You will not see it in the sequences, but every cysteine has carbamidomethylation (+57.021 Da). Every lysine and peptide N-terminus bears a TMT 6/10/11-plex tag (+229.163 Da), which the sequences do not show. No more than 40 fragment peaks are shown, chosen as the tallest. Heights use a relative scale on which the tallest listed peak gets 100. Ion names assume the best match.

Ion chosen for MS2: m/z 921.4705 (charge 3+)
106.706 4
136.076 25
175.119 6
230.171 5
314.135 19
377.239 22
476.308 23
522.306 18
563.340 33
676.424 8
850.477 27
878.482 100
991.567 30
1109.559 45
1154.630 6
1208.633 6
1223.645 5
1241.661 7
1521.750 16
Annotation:
175.12 y1+ +R
522.31 y4+ +FIS
850.48 y7+ +SQI
1109.56 y10+ +GSD
1208.63 y11+ +V
1521.75 y14+ +PTD
377.24 b1+ +F
476.31 b2+ +V
563.34 b3+ +S
676.42 b4+ +I
878.48 b6+ +SD
991.57 b7+ +L
1154.63 b8+ +Y
1241.66 b9+ +S
1223.65 b9-H2O+
314.14 int(PTD)
136.08 immonium Y
230.17 cleaved tag
Assignment: FVSISDLYSPTDVGSDSQIFISR
Confidence in the match: confident, 99%
Calculated mass: 2761.4013 Da
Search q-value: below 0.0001
Measured neutral mass: 2761.390 Da
Residues whose order the peaks leave open: S5-D6, P10-D12, G14-D16, S17-I19, F20-S22

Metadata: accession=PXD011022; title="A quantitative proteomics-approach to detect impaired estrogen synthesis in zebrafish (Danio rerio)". The biological material was derived from Danio rerio. Conditions of this sample: material: testis; time: 21 days exposure. Cleavage enzyme: trypsin. The experiment used Q Exactive as its mass spectrometer.